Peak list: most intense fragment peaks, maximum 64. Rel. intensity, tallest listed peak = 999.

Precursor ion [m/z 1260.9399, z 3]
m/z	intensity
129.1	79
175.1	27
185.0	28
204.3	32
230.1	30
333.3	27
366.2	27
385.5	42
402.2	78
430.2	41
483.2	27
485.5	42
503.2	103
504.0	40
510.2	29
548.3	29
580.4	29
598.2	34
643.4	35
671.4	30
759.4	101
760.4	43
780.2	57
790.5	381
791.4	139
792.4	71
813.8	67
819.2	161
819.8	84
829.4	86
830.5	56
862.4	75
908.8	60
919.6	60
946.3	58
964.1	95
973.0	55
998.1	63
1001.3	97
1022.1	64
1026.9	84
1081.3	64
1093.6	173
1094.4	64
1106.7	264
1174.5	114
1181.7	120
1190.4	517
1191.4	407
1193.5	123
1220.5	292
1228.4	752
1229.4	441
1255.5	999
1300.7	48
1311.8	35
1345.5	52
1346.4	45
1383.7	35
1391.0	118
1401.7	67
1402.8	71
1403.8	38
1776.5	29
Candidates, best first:
#1 TKGDTPASAGDTLSVPAPAVQHEDTIKTECPNTNEGK via the M+1 peak, 45%
#2 TKGDTPASAGDTLSVPAPAVQ(+0.98)HEDTIKTECPNTNEGK, 30%
The extra dalton could be deamidation or an isotope peak.
Precursor neutral mass: 3779.798 Da (M+1 peak)
Explained peaks (top candidate):
mz,ion
129.1,y1-18
204.3,y2
230.1,b2
333.3,y3
402.2,b4
430.2,y4-17
503.2,b5
504.0,b5 M+1
548.3,y5
671.4,b7
759.4,y7
760.4,y7 M+1
829.4,b9
830.5,b9 M+1
862.4,y8
1001.3,b11
1022.1,y18^2
1093.6,y32^3
1190.4,y22^2
1220.5,y11
1383.7,b15-18
1401.7,b15
1402.8,b15 M+1

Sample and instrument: Sample origin: Mus musculus. Sample details: strain: TX1072 female embryonic stem cell line or derived clone; material: embryonic stem cell nuclear extract; extract: anti-FLAG immunoprecipitation, on-bead digest. Protease used: trypsin. Data were collected with HCD fragmentation on Orbitrap Fusion. Low-resolution MS/MS; allow 0.5 m/z on fragment masses.